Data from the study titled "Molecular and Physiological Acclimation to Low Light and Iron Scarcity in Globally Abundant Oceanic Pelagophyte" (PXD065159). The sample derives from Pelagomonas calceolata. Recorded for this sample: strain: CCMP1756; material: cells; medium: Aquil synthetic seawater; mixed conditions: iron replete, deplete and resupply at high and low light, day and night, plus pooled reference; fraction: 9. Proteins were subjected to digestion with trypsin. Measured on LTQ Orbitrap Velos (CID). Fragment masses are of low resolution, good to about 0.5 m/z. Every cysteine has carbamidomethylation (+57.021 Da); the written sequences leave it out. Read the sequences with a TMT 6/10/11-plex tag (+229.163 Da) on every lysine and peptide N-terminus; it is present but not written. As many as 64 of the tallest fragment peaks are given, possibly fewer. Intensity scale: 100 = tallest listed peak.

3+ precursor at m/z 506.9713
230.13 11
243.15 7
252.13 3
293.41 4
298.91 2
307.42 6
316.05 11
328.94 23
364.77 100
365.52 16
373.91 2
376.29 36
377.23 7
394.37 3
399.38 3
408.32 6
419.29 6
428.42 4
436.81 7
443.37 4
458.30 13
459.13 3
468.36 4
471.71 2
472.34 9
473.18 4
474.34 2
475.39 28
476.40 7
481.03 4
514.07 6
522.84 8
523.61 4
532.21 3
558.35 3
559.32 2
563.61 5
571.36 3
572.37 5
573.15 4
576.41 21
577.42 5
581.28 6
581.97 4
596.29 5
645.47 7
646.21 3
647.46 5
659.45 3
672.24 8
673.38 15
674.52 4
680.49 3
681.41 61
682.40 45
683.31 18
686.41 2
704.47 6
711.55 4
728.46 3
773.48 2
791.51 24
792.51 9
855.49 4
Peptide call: VRQDSGATVK
How sure: firm, 99%
Formula: C59[13C]8H117N17[15N]2O20 | Calculated monoisotopic mass: 1517.8931 Da | Mass error: -0.7 ppm | Backbone bonds with an ion: 6 of 9 | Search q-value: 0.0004 | Observed mass: 1517.892 Da
Peak identities:
376.29 → y1
475.39 → y2
576.41 → y3
647.46 → y4
704.47 → y5
791.51 → y6
728.46 → b4
364.77 → b4++
408.32 → b5++
436.81 → b6++
472.34 → b7++
522.84 → b8++
572.37 → b9++
458.30 → y2-NH3
558.35 → y3-H2O
468.36 → b2-NH3
377.23 → y1 isotope
459.13 → y2-NH3 isotope
476.40 → y2 isotope
577.42 → y3 isotope
792.51 → y6 isotope